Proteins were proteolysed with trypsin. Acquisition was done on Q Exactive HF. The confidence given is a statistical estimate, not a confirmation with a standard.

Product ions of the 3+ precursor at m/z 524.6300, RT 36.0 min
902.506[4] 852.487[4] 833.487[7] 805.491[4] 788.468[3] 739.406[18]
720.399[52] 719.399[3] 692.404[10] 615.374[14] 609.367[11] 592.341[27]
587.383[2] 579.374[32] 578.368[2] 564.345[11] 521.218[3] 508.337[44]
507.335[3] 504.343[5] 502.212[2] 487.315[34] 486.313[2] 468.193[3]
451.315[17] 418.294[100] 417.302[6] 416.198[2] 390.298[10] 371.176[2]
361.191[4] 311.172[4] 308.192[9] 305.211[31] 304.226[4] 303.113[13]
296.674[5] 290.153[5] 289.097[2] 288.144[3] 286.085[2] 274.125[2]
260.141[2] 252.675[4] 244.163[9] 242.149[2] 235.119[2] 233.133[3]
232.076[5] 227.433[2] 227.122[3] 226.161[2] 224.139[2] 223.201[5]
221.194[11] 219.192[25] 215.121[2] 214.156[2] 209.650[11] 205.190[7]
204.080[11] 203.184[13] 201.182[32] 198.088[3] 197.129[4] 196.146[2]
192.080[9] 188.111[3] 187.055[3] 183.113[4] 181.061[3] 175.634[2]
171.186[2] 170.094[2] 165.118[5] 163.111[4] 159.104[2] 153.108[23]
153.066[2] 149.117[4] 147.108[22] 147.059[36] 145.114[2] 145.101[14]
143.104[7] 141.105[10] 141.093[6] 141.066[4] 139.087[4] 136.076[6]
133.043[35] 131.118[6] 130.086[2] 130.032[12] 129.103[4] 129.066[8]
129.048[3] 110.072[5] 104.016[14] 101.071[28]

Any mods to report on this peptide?
The answer is yes: an iTRAQ 8-plex tag on the N-terminus, propionamide on C2, carbamidomethylation on C5 and an iTRAQ 8-plex tag on K8.

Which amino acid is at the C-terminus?
Lysine (K)

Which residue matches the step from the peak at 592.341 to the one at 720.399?
Taking the difference yields 128.058, in agreement with glutamine (Q), residue mass 128.059.

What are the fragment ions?
y1 +K[iTRAQ8plex] = 451.315, y1²⁺ = 226.161, y2 +G = 508.337, y3 +A = 579.374, y4 +C[Carbamidomethyl] = 739.406, y5 +L = 852.487, b1 +[iTRAQ8plex]-L = 418.294, b2 +C[Propionamide] = 592.341, b3 +Q = 720.399, b4 +L = 833.487, a1 = 390.298, a2 = 564.345, a3 = 692.404, a4 = 805.491, int(C[Carbamidomethyl]AG) = 289.097, imm Q = 101.071, imm C(cam) = 133.043, whole tag = 305.211

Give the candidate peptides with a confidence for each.
[iTRAQ8plex]-LC[Propionamide]QLC[Carbamidomethyl]AGK[iTRAQ8plex] (0.90)

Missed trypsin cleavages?
No missed sites.

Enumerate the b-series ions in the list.
b1, b2, b3 and b4.